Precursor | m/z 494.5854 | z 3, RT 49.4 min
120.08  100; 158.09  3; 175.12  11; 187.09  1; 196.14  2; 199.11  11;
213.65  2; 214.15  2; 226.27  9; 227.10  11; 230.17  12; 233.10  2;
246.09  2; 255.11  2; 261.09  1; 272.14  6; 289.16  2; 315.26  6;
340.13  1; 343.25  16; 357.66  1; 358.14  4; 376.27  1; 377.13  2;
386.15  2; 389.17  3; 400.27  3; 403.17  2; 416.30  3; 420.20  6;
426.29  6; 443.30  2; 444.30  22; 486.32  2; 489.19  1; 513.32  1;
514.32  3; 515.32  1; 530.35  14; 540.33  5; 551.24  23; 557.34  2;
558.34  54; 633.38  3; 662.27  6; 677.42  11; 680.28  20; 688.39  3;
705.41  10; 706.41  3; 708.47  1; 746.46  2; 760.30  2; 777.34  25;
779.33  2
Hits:
1) [+229.1629]-LTNFPEMMNR | very strong
Chemical formula: C61[13C]4H105N16[15N]O18S2
Monoisotopic mass: 1480.7369 Da
Precursor mass error: -1.7 ppm
Bonds covered: 9 of 9
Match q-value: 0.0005
Organism: Homo sapiens
Measured neutral mass: 1480.734 Da
Peak identities:
* 175.12 = y1
* 289.16 = y2
* 420.20 = y3
* 551.24 = y4
* 680.28 = y5
* 777.34 = y6
* 389.17 = y6^2
* 343.25 = b1
* 444.30 = b2
* 558.34 = b3
* 705.41 = b4
* 158.09 = y1-NH3
* 272.14 = y2-NH3
* 403.17 = y3-NH3
* 662.27 = y5-H2O
* 760.30 = y6-NH3
* 426.29 = b2-H2O
* 540.33 = b3-H2O
* 688.39 = b4-NH3
* 315.26 = a1
* 416.30 = a2
* 530.35 = a3
* 677.42 = a4
* 199.11 = int. PE-CO
* 227.10 = int. PE
* 233.10 = int. EM-CO
* 246.09 = int. MN
* 261.09 = int. EM
* 358.14 = int. PEM
* 377.13 = int. MMN
* 120.08 = Imm-F
* 230.17 = intact tag

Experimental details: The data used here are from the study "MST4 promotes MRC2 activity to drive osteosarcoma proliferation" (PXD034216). Source species: Homo sapiens. Recorded for this sample: strain: SaOS-2; material: osteosarcoma cells; tmt mix: MST4 overexpression and empty vector control, three replicates each. Digestion enzyme: trypsin. Fragmentation was carried out by HCD, with Orbitrap Fusion as the instrument.